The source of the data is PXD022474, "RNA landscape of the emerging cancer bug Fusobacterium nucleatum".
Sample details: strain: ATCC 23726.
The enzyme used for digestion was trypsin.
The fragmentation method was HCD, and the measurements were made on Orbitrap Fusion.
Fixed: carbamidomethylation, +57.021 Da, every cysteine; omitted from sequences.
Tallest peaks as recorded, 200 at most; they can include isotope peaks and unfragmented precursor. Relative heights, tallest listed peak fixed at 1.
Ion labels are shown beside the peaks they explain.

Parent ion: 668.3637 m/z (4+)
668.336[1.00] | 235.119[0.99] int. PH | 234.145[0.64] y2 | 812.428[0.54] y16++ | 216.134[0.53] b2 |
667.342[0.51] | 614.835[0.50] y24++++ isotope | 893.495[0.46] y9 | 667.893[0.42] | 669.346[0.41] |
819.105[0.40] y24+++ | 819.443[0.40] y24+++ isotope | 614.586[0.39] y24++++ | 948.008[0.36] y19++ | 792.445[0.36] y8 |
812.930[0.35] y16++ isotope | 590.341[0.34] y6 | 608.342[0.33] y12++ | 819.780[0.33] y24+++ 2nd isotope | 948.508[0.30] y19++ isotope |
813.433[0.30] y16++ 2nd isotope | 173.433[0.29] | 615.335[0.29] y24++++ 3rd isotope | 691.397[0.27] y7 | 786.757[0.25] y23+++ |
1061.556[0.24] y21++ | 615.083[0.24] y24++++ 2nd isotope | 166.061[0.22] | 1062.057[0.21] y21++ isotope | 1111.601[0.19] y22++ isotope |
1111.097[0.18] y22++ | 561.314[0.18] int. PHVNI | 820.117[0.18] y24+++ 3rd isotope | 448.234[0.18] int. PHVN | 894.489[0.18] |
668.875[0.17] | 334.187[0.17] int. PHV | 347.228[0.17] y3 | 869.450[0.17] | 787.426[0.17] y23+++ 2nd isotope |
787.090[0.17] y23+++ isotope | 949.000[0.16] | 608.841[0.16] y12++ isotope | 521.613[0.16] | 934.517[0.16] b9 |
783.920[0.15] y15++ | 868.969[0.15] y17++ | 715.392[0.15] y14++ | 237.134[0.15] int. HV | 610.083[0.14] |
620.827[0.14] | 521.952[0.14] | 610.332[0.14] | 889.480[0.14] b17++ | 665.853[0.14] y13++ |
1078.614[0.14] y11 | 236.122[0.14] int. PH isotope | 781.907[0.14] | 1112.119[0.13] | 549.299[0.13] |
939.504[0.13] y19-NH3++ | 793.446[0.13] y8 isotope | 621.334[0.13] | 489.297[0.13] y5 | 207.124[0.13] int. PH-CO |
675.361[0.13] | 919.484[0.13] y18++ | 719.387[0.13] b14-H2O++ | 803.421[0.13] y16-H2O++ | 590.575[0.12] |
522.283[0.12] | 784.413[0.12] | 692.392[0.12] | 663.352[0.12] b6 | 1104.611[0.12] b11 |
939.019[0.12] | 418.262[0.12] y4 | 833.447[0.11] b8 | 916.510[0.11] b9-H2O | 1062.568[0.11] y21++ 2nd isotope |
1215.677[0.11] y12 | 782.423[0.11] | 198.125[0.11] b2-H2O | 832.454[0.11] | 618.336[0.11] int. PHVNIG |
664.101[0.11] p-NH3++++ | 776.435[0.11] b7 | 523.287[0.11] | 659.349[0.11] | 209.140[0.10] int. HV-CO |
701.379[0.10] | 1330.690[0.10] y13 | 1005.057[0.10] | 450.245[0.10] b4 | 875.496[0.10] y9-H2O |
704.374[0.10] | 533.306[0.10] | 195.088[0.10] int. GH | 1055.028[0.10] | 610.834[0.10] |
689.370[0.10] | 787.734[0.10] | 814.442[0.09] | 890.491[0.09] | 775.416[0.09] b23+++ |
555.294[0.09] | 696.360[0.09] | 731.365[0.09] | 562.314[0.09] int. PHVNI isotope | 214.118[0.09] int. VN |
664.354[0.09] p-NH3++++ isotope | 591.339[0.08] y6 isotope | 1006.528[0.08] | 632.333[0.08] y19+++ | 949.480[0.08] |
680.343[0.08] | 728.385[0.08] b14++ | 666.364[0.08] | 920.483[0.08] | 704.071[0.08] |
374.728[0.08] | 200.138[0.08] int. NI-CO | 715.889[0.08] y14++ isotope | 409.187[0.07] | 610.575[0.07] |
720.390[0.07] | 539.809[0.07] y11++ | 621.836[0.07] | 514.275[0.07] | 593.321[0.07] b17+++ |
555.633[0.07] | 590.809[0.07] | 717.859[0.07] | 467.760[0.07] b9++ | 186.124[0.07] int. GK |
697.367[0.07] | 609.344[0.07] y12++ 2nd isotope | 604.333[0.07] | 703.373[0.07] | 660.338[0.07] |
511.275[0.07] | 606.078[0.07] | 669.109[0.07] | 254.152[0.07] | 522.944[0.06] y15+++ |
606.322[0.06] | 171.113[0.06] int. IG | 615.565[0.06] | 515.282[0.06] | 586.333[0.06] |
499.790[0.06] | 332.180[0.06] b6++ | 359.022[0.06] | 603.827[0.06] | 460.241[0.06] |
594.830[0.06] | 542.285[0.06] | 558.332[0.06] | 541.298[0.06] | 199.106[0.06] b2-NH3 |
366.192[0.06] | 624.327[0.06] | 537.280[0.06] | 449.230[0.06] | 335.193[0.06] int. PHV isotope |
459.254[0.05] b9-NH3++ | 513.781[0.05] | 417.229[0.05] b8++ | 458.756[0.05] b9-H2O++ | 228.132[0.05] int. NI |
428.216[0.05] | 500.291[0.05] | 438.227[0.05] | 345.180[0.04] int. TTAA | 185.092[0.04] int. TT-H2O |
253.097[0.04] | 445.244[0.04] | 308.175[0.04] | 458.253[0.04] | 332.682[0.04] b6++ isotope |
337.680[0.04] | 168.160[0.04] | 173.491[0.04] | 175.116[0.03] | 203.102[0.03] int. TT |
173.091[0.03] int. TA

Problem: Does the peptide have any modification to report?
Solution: No modifications to list.

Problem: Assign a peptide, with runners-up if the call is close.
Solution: SKPHVNIGTIGHVDHGKTTTTAAISK
Match confidence: firm, 99%